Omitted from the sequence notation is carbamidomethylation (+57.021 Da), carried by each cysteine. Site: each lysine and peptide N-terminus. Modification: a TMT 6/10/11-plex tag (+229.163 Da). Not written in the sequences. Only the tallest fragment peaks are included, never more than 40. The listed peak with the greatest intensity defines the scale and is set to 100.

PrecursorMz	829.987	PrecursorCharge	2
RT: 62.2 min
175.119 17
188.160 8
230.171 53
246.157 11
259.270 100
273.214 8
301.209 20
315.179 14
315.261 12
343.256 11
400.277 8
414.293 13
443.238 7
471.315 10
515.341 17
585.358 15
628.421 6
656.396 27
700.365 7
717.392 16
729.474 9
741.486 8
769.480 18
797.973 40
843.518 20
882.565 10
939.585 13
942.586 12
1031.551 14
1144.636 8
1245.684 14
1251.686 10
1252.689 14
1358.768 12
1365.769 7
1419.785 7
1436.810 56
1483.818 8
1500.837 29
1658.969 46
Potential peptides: {"ALTITNVPGSTLSR": 0.99}
Modified residues: only the fixed ones
Molecular formula: C69[13C]4H128N19[15N]O23
Monoisotopic mass: 1657.9566 Da
Backbone bonds with an ion: 8 of 13
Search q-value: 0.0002
From protein: Glutamine--fructose-6-phosphate aminotransferase [isomerizing] (glmS, P0CI73)
Organism: Bacillus subtilis
Interpreted peaks: whole tag 230.171; parent 1658.969; b1 301.209; b6 843.518; b3 515.341; y1 175.119; y7 717.392; y10 1031.551; y12 1245.684; b2 414.293; y13 1358.768; b7 942.586; b5 729.474; a1 273.214; y11 1144.636; y7-NH3 700.365; b4 628.421

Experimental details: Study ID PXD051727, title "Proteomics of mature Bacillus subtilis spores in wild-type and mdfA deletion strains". The analysed material came from Bacillus subtilis PY79. Proteolytic enzyme: trypsin. Note that the instrument was Orbitrap Fusion.